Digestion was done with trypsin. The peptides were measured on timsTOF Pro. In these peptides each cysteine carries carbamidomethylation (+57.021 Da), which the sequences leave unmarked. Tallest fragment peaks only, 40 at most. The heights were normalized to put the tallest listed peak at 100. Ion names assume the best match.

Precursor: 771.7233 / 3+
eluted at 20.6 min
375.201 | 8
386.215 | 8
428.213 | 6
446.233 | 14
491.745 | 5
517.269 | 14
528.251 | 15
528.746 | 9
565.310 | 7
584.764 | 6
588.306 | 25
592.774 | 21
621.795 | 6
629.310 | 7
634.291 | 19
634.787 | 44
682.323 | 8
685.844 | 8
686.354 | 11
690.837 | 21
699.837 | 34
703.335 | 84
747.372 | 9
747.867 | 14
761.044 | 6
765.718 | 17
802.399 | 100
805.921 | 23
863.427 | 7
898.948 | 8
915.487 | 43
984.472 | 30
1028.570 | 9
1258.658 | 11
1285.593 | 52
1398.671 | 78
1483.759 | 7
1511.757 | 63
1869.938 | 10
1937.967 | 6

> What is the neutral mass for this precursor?
Neutral mass = 3 × (m/z − 1.00728) = 2312.148 Da.

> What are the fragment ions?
{"y3": 375.201, "y4": 446.233, "y5": 517.269, "y6": 588.306, "y7": 703.335, "y8": 802.399, "y9": 915.487, "y10": 1028.570, "y11++": 565.310, "y12": 1258.658, "b3": 386.215, "b9": 984.472, "b10++": 528.251, "b11++": 592.774, "b12": 1285.593, "b13": 1398.671, "b13++": 699.837, "b14": 1511.757, "b15++": 805.921, "b16++": 863.427, "b17++": 898.948, "b12-H2O++": 634.291, "b12-NH3++": 634.787, "b13-H2O++": 690.837, "b14-H2O++": 747.372, "b14-NH3++": 747.867, "a14": 1483.759, "p-H2O+++": 765.718}

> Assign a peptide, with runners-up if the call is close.
1. TQRPGVCNAAETLLVDAAAAER (confidence 99%)

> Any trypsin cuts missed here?
No missed cleavages.